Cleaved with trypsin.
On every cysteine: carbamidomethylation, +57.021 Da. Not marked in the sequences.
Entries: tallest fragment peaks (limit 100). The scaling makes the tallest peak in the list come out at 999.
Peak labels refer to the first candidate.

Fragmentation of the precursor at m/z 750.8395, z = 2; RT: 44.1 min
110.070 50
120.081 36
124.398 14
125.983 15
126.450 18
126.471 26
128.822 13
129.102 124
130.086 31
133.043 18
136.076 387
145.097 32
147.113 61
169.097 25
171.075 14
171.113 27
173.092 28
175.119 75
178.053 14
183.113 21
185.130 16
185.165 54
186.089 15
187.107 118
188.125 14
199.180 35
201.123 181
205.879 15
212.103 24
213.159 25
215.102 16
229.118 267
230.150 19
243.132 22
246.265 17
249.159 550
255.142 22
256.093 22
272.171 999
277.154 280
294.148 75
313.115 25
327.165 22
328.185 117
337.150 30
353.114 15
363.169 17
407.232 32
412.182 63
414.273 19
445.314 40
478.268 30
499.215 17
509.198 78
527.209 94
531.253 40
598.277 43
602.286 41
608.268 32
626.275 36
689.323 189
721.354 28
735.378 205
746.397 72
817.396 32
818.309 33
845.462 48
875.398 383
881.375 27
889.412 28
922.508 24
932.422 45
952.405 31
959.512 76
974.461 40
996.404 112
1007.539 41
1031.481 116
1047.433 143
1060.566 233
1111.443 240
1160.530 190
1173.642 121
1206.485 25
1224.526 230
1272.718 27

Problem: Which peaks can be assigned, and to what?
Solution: 147.113 -> y1; 294.148 -> y2; 407.232 -> y3; 478.268 -> y4; 721.354 -> y6; 881.375 -> y7; 996.404 -> y8; 1111.443 -> y9; 1224.526 -> y10; 277.154 -> b2; 129.102 -> y1-H2O; 130.086 -> y1-NH3; 230.150 -> y2-CH4SO; 414.273 -> y4-CH4SO; 1047.433 -> y9-CH4SO; 1160.530 -> y10-CH4SO; 602.286 -> b5-H2O; 249.159 -> a2; 133.043 -> imm C(cam); 136.076 -> imm Y

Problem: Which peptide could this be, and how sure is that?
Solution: YLLDDCNEALM[Oxidation]K, secure